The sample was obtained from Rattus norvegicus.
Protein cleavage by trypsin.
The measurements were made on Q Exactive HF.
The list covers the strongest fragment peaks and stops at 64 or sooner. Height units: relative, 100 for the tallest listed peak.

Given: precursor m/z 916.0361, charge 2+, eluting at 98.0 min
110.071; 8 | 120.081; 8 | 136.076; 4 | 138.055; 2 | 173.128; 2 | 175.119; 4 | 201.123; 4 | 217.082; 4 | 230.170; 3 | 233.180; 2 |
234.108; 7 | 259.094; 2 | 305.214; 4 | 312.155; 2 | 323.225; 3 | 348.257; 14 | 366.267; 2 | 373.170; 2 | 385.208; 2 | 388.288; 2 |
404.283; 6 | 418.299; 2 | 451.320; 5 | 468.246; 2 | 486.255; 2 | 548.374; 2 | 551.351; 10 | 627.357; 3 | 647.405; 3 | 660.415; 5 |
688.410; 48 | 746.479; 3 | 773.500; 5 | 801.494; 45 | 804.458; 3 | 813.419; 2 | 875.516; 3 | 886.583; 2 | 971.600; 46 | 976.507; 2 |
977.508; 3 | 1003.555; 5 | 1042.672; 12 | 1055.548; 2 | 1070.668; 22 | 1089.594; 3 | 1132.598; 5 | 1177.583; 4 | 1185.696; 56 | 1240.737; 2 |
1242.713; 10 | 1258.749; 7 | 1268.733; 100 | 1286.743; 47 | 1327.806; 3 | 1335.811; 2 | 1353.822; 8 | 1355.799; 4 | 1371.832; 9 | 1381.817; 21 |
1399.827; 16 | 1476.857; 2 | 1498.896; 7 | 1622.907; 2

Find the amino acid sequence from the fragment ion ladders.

The precursor's neutral mass is 1830.058 Da, given m/z 916.0361 and charge 2+.

b ladder, starting at 1.007 for a proton, read from the N-terminus:
b1 404.283: +403.276 = V with the terminal +304.21
b2 551.351: +147.068 = F
b3 688.410: +137.059 = H
b4 801.494: +113.084 = L/I
b6 971.600: +170.106 = a mass that would fit A + V, or G + L/I
b7 1070.668: +99.068 = V
b8 1185.696: +115.028 = D
b9 1286.743: +101.047 = T
b10 1399.827: +113.084 = L/I
b11 1498.896: +99.069 = V
Difference between MH+ less water and the last b ion: 314.16 = unidentified residues

Partial sequence: (+304.21)-VFHL{170.106}VDTLV{314.16}. Mass does not tell L from I, so L stands for either.

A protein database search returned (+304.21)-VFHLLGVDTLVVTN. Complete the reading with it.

170.106: LG, 170.106 by calculation
314.16: VTN, 314.159 by calculation
Calculated mass 1830.058 Da; observed 1830.058 Da.

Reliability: firm, 99%
Annotated peaks: 110.071 [imm. H], 120.081 [imm. F], 173.128 [int. VT-CO], 201.123 [int. VT], 217.082 [y2-NH3], 234.108 [y2], 305.214 [intact tag], 373.170 [int. GVDT], 385.208 [int. LGVD], 404.283 [b1], 551.351 [b2], 660.415 [a3], 688.410 [b3], 773.500 [a4], 801.494 [b4], 971.600 [b6], 1042.672 [a7], 1070.668 [b7], 1185.696 [b8], 1258.749 [a9], 1268.733 [b9-H2O], 1286.743 [b9], 1371.832 [a10], 1381.817 [b10-H2O], 1399.827 [b10], 1498.896 [b11]